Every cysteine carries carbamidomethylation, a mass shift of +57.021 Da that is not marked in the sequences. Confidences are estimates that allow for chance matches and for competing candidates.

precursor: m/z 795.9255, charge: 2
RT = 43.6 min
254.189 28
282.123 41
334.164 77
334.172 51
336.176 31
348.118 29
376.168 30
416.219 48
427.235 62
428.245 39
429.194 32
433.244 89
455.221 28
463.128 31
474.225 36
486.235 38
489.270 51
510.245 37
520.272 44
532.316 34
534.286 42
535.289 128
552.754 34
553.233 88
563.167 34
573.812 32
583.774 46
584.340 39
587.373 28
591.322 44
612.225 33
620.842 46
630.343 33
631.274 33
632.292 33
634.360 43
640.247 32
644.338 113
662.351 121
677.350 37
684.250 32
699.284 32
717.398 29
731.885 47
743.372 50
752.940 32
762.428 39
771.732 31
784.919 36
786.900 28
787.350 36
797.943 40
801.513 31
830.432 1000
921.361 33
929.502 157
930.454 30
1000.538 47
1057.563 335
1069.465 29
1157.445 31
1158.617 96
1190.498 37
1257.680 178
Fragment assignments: b3+ at 334.172, b4+ at 433.244, y11-H2O++ at 520.272, y5+ at 532.316, b5+ at 534.286, b6+ at 591.322, y13-NH3++ at 620.842, a7+ at 634.360, b7-H2O+ at 644.338, b7+ at 662.351, y8+ at 830.432, y9+ at 929.502, y10+ at 1000.538, y11+ at 1057.563, y12+ at 1158.617, y13+ at 1257.680
Best candidate: AYVVTGAVPSNGNTLK
Reliability: probable
Theoretical neutral mass: 1589.8413 Da
Precursor error: -3.1 ppm
Explained intensity: 56%
Cleavages seen: 7 of 15
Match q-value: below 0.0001
Source protein: Endonuclease domain-containing 1 protein (GSONMT00056257001, A0A060YJY4)
Position in protein: 204-219
Order taken from the database: A1-V3, P9-N11, G12-K16

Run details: Proteolytic enzyme: trypsin. Instrument of acquisition: timsTOF Pro.